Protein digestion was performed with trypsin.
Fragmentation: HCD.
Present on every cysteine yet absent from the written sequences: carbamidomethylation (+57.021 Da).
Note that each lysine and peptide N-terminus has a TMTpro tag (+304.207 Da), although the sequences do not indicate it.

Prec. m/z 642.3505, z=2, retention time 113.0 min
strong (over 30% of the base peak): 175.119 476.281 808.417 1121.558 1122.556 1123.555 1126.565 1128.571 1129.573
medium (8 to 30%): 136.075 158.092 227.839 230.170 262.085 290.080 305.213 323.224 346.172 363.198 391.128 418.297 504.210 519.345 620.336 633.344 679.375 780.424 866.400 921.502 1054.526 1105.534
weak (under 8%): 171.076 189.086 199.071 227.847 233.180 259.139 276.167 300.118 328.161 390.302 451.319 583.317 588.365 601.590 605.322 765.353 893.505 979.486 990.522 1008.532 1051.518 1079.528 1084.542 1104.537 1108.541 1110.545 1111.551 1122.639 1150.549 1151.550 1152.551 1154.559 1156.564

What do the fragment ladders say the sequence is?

Precursor m/z 642.3505, charge 2+, neutral mass 1282.686 Da.

y ions read from the C-terminal end; the starting point is water plus a proton (19.018):
y1 175.119: +156.101 = R
y2 276.167: +101.048 = T
y3 363.198: +87.031 = S
y4 476.281: +113.083 = L/I
y5 605.322: +129.041 = E
y6 765.353: +160.031 = C(+57.02)
y7 866.400: +101.047 = T
Going from the last y ion to the whole peptide (MH+): 417.29 = L/I with the terminal +304.21

With a proton (1.007) as the starting point, the b ladder from the N-terminus reads:
b1 418.297: +417.290 = L/I with the terminal +304.21
b2 519.345: +101.048 = T
b3 679.375: +160.030 = C(+57.02)
b4 808.417: +129.042 = E
b5 921.502: +113.085 = L/I
b6 1008.532: +87.030 = S
MH+ less water exceeds the last b ion by 257.15, corresponding to tentatively R + T, order unknown

It matches LTCEISTR, which is 1282.688 Da by calculation. The mass differences alone cannot distinguish L from I.

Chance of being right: 0.99
Peaks accounted for: y1+ 175.119 | y2+ 276.167 | y3+ 363.198 | y4+ 476.281 | y5+ 605.322 | y6+ 765.353 | y7+ 866.400 | b1+ 418.297 | b2+ 519.345 | b3+ 679.375 | b4+ 808.417 | b5+ 921.502 | b6+ 1008.532 | y1-NH3+ 158.092 | y2-NH3+ 259.139 | y3-NH3+ 346.172 | b6-H2O+ 990.522 | a1+ 390.302 | a4+ 780.424 | a5+ 893.505 | precursor-H2O++ 633.344 | internal TCE 391.128 | internal TCEI 504.210 | intact tag 305.213